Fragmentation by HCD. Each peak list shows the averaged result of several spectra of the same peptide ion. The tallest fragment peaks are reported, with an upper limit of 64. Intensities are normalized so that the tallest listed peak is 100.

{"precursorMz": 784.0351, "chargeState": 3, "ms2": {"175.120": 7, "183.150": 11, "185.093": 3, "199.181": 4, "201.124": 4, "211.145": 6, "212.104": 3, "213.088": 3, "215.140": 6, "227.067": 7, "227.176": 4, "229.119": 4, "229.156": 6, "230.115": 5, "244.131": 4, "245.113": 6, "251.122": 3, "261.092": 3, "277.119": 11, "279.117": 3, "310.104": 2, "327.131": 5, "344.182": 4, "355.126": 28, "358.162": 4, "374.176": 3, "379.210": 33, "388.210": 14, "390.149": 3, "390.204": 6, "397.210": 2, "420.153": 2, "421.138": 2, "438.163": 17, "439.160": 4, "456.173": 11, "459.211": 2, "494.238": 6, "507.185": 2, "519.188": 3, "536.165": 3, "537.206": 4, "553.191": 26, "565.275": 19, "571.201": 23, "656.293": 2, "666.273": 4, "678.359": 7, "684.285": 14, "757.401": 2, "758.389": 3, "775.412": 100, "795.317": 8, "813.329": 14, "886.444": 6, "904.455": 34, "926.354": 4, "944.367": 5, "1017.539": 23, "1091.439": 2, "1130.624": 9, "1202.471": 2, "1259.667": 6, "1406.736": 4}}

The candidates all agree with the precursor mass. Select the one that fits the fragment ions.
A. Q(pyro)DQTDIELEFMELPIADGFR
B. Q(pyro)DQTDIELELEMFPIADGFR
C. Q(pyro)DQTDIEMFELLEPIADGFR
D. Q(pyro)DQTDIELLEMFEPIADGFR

Pick C, Q(pyro)DQTDIEMFELLEPIADGFR. How many b and y ions does each candidate match? 14 for A, 13 for B, 20 for C and 15 for D.

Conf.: 99%
Fragment matches:
ion	m/z
y1	175.120
internal PI-CO	183.150
internal LL-CO	199.181
internal DI-CO	201.124
internal PI	211.145
internal QT-H2O	212.104
b2	227.067
internal LL	227.176
internal DI	229.119
internal QT	230.115
internal MF-CO	251.122
internal EM	261.092
internal FE	277.119
internal MF	279.117
a3	327.131
b3	355.126
internal DIE	358.162
internal IEM	374.176
y3	379.210
y7++	388.210
internal FEL	390.204
internal PIAD	397.210
b4-H2O	438.163
b4-H2O iso1	439.160
b4	456.173
internal TDIE	459.211
y4	494.238
internal EMFE	537.206
b5-H2O	553.191
y5	565.275
b5	571.201
a6	656.293
b6-H2O	666.273
y6	678.359
b6	684.285
y7-H2O	757.401
y7-NH3	758.389
y7	775.412
b7-H2O	795.317
b7	813.329
y8-H2O	886.444
y8	904.455
b8-H2O	926.354
b8	944.367
y9	1017.539
b9	1091.439
y10	1130.624
b10-H2O	1202.471
y11	1259.667
y12	1406.736